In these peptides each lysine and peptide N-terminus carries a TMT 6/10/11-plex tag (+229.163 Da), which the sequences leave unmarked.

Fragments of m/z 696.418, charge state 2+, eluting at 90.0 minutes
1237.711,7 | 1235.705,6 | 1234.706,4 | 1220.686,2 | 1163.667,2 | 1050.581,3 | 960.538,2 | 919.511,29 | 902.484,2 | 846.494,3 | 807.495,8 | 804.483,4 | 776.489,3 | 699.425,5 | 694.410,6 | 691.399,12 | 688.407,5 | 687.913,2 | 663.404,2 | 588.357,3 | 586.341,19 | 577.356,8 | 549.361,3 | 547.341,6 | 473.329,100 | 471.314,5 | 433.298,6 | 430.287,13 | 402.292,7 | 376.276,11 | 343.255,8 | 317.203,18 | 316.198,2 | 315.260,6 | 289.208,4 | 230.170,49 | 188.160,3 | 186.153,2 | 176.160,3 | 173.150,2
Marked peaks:
| m/z | ion |
|---|---|
| 230.170 | tag ion |
| 289.208 | a1 |
| 317.203 | b1 |
| 376.276 | y1 |
| 402.292 | a2 |
| 430.287 | b2 |
| 473.329 | y2 |
| 549.361 | a3 |
| 577.356 | b3 |
| 588.357 | y3 |
| 663.404 | a4 |
| 687.913 | parent-17^2 |
| 691.399 | b4 |
| 776.489 | a5 |
| 804.483 | b5 |
| 902.484 | b6-17 |
| 919.511 | b6 |
Sequences that fit: {"SLFNLDPK": "99%"}
PTMs: only the fixed ones | Calculated mass: 1390.8226 Da | Share of listed intensity explained: 70% | Protein match: GH14572p (Gbp2, Q7K533) | Species: Drosophila melanogaster | Neutral mass: 1390.821 Da | Order not fixed by the main ion series: none

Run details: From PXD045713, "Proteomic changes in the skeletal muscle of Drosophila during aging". The sample is from Drosophila melanogaster. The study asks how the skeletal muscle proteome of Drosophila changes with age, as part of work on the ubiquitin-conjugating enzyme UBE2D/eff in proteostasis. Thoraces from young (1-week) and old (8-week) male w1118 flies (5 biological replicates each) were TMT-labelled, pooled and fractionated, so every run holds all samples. Conditions of this sample: run type: fraction series; strain: w1118; material: thorax (skeletal muscle), male; mixed conditions: age 1 week and 8 weeks; fraction: 9. The protease used was trypsin. How were the spectra acquired? On Orbitrap Fusion, using HCD.